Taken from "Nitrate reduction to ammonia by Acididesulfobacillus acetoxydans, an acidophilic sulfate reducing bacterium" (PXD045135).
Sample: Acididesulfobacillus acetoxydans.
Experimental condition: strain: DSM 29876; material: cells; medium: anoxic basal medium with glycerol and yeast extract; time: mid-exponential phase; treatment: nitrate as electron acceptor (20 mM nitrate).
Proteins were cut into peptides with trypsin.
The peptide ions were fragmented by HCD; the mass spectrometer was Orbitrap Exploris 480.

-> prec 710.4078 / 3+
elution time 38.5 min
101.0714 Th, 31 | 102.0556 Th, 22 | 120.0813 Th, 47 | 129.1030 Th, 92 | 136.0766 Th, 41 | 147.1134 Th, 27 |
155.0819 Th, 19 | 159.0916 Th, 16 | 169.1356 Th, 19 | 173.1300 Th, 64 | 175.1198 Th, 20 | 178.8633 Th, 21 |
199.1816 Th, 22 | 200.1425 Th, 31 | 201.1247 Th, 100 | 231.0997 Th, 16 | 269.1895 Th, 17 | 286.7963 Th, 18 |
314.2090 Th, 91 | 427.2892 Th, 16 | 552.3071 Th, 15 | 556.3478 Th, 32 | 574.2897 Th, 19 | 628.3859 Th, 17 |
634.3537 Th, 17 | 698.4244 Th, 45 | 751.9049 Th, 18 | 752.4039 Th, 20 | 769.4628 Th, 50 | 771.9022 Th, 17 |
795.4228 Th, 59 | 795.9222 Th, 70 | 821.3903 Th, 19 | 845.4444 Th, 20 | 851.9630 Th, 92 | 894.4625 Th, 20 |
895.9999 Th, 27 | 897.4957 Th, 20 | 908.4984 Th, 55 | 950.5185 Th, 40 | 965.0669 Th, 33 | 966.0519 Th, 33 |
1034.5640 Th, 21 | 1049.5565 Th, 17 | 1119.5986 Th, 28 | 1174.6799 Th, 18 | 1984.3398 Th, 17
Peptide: SLLLLSDNVAALQAAAPAVAAK plus a sodium ion in place of a proton (+21.982 Da), site not determined
Reliability: 40%
Also possible: something unlisted, 60%
Precursor neutral mass: 2128.202 Da
Explained peaks: 101.0714 immonium Q, 129.1030 y1-H2O, 147.1134 y1, 173.1300 a2, 200.1425 y2-H2O, 201.1247 b2, 314.2090 b3, 427.2892 b4, 556.3478 y6, 698.4244 y8, 751.9049 y16^2+, 752.4039 y16^2+ iso1, 769.4628 y9, 795.4228 y17^2+, 795.9222 y17^2+ iso1, 851.9630 y18^2+, 908.4984 y19^2+, 1119.5986 b11